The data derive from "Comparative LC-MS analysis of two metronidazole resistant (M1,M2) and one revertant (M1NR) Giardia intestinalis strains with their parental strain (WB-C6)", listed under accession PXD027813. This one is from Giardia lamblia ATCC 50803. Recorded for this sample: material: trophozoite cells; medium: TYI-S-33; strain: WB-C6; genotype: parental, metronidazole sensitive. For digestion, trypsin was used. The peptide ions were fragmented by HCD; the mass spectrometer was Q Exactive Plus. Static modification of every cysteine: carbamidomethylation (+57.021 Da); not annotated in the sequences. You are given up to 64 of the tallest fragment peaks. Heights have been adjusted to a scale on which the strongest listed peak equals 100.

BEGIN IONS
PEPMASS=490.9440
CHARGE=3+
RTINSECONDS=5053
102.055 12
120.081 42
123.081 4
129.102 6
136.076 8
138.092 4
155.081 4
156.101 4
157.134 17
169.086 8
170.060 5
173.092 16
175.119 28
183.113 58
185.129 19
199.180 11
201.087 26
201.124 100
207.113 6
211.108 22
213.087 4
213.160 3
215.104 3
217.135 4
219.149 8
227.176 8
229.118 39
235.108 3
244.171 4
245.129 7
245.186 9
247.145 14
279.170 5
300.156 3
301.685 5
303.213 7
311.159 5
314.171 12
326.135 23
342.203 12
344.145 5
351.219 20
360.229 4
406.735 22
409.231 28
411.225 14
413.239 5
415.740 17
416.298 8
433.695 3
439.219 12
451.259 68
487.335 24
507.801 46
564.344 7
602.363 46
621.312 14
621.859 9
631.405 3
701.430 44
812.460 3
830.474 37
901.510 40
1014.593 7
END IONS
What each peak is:
102.06 a(1)
157.13 int LA-CO
173.09 int AE-CO
175.12 y(1)
185.13 int LA
199.18 int LL-CO
201.09 int AE
201.12 a(2)
211.11 b(2)-H2O
215.10 int VD
227.18 int LL
229.12 b(2)
244.17 y(4)++
300.16 int AEV
301.69 y(5)++
303.21 y(2)
314.17 int LAE
326.14 b(3)-H2O
342.20 int DLL
344.15 b(3)
351.22 y(6)++
406.74 y(7)-H2O++
413.24 int DLLA
415.74 y(7)++
416.30 y(3)
439.22 b(4)-H2O
451.26 y(8)++
487.34 y(4)
507.80 y(9)++
564.34 y(10)++
602.36 y(5)
621.86 y(11)++
701.43 y(6)
812.46 y(7)-H2O
830.47 y(7)
901.51 y(8)
1014.59 y(9)
Interpretation: EVDLLAEVDALKR
ID confidence: 99%
Competing matches: nothing close
PTMs: none
Formula: C64H111N17O22
Theoretical neutral mass: 1469.8090 Da
Precursor error: +0.8 ppm
Cleavages seen: 11 of 12
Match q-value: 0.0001
Source protein: Ankyrin repeat protein 1 (GL50803_0041212, A0A644EYT1)
Location: 614-626
Protein's organism: Giardia intestinalis